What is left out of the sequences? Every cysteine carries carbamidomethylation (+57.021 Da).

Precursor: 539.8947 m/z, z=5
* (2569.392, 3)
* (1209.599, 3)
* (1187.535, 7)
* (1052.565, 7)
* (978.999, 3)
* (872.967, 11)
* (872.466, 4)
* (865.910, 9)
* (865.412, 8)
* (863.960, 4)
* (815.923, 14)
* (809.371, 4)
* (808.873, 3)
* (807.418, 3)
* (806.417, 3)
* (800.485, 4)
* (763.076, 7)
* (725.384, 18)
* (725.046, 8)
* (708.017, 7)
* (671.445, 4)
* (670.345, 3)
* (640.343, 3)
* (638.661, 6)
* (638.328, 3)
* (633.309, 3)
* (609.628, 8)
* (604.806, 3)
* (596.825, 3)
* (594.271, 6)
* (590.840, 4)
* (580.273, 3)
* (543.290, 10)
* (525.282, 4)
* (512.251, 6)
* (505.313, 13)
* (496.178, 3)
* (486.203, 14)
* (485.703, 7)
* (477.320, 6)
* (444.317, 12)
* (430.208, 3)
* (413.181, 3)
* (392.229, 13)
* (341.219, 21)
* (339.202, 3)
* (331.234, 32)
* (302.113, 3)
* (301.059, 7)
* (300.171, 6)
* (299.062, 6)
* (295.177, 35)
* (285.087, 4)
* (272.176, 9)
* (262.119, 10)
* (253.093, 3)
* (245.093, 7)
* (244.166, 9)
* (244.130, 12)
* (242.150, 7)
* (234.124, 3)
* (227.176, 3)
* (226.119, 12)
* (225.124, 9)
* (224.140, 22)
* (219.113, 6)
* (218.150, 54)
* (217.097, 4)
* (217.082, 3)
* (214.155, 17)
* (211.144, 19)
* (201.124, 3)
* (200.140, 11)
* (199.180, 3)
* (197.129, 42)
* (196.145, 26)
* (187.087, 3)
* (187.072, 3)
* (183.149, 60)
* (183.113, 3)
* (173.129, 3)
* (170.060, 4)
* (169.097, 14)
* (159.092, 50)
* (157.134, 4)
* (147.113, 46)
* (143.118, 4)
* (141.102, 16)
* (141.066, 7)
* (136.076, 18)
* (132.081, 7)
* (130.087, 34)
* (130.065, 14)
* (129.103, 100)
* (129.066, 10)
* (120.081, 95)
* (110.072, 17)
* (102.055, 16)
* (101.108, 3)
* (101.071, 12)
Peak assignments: 101.071: a1, 101.108: K immonium, 102.055: E immonium, 110.072: H immonium, 129.103: y1-H2O, 130.087: y1-NH3, 136.076: Y immonium, 147.113: y1, 159.092: W immonium, 200.140: y2-H2O, 201.124: y2-NH3, 214.155: a2, 218.150: y2, 224.140: b2-H2O, 225.124: b2-NH3, 242.150: b2, 295.177: b3-H2O, 331.234: y3, 341.219: int. NII, 392.229: b4-H2O, 430.208: int. WDK, 444.317: y4, 496.178: int. DHEN, 505.313: b5-H2O, 512.251: int. PIWD, 525.282: y13^3, 543.290: int. IWDK, 590.840: y10^2, 640.343: int. PIWDK, 671.445: y6, 725.046: y18^3, 725.384: y18^3 M+1, 800.485: y7, 806.417: b7-H2O, 815.923: y14^2, 863.960: y15-NH3^2, 872.466: y15^2, 1052.565: y9
Leading candidate: QLAPIWDKLGETYKDHENIIIAK
Probability: 0.99
Other possibilities: none in contention
Mods: none
Precursor mass error: -0.4 ppm
Explained intensity: 52%
Protein: Protein disulfide-isomerase (P4hb, P09103)
Organism: Mus musculus
Precursor neutral mass: 2694.437 Da
Residues the ladder does not order: Q1-L2, A3-I5, W6-K8, E11-Y13, D15-H16, N18-I19

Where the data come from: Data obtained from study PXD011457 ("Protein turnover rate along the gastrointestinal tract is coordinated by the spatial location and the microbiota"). Organism of origin: Mus musculus. Experimental condition: fraction: SAX fraction pH 3. Protease used: trypsin. Fragmentation was done with HCD.